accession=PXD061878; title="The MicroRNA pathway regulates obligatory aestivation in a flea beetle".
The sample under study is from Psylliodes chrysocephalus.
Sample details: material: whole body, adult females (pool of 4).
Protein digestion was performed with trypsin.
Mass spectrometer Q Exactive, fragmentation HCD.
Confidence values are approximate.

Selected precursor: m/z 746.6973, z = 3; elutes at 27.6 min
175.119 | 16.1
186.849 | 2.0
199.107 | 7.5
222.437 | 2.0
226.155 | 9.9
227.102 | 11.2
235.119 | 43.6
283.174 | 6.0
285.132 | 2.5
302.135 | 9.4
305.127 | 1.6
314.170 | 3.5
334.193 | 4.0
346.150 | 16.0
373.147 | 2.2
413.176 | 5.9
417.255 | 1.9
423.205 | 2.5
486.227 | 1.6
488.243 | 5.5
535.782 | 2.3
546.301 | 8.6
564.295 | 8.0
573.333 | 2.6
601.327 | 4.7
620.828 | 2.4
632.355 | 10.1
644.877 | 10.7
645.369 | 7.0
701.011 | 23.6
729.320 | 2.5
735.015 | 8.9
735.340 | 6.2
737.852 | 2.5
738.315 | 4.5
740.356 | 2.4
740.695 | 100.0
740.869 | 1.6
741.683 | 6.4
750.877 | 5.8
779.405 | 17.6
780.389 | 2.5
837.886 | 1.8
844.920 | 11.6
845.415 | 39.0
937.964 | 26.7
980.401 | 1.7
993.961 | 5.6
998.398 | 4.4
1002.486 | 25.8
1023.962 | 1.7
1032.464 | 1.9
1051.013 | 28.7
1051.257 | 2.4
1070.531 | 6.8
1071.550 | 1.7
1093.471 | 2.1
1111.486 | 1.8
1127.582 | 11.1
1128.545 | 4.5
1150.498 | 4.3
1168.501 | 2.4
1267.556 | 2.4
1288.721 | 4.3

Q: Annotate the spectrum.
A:
* 175.119 = y1 +R
* 417.255 = y3 +NK
* 546.301 = y4 +E
* 845.415 = y7 +PSD
* 423.205 = y7(2+)
* 535.782 = y9(2+) +PK
* 1127.582 = y10 +G
* 564.295 = y10(2+)
* 620.828 = y11(2+) +L
* 779.405 = y14(2+) +GPY
* 844.920 = y15(2+) +M
* 937.964 = y16(2+) +W
* 1002.486 = y17(2+) +E
* 1051.013 = y18(2+) +P
* 701.011 = y18(3+)
* 235.119 = b2 +HP
* 738.315 = b6
* 1111.486 = b9 +PYL
* 993.961 = y17-NH3(2+)
* 346.150 = b3-H2O
* 980.401 = b8-H2O
* 1150.498 = b10-H2O
* 780.389 = b14-H2O(2+)
* 837.886 = b15-H2O(2+)
* 1023.962 = b18-NH3(2+)
* 740.695 = precursor-H2O(3+)
* 199.107 = int PE-CO
* 226.155 = int PK
* 227.102 = int PE
* 283.174 = int GPK

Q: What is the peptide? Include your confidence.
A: HPEWMGPYLGPKPSDENKR
Probability correct: 99%